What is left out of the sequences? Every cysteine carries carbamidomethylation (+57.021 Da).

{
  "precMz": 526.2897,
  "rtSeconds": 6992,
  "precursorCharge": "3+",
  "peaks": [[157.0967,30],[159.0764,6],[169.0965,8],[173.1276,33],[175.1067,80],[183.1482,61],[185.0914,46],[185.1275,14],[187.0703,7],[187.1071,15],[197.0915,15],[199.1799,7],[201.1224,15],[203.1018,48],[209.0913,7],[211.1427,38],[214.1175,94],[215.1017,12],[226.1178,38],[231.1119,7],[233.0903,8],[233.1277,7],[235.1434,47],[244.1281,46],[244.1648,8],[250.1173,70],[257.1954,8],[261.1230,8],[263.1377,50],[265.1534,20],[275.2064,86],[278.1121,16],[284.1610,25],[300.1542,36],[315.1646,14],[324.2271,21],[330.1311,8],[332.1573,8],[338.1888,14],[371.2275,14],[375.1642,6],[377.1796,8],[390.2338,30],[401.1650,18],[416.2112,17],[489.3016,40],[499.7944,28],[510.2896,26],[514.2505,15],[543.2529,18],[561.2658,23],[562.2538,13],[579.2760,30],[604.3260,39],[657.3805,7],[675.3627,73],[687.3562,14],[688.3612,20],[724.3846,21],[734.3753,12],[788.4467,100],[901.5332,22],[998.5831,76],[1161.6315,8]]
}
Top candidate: TTVNYPILADVDKK, almost certain, 99%
Theoretical neutral mass: 1575.8508 Da
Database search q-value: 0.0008
Ions assigned: y(7) 788.4467, internal VN 214.1175, y(2) 275.2064, a(2) 175.1067, y(9) 998.5831, y(6) 675.3627, internal NY-CO 250.1173, internal PI-CO 183.1482, b(2) 203.1018, internal DK 244.1281, b(2)-H2O 185.0914, y(4) 489.3016, y(5) 604.3260, internal PI 211.1427, internal LAD 300.1542, internal TV-CO 173.1276, y(3) 390.2338, b(5) 579.2760, y(9)++ 499.7944, internal PILAD 510.2896, b(3)-H2O 284.1610, b(5)-H2O 561.2658, y(8) 901.5332, internal PIL 324.2271, internal ADVD 401.1650, b(4) 416.2112, internal NY 278.1121, y(3)-NH3++ 187.1071, internal TV 201.1224, internal LA 185.1275, y(6)++ 338.1888, internal TVN 315.1646, b(5)-NH3 562.2538, internal DV 215.1017, internal YP 261.1230, y(2)-H2O 257.1954, internal VNY 377.1796, internal AD 187.0703, internal YP-CO 233.1277, internal AD-CO 159.0764, internal NYP 375.1642

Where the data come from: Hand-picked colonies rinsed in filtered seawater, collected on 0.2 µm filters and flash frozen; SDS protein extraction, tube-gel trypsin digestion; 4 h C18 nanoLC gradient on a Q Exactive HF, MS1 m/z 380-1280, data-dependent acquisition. The sample: organism: Trichodesmium; material: colonies of mixed morphology; setting: open ocean surface, subtropical Atlantic; extract: SDS protein extract, tryptic digest. The digestion used trypsin. These spectra were measured on Q Exactive HF.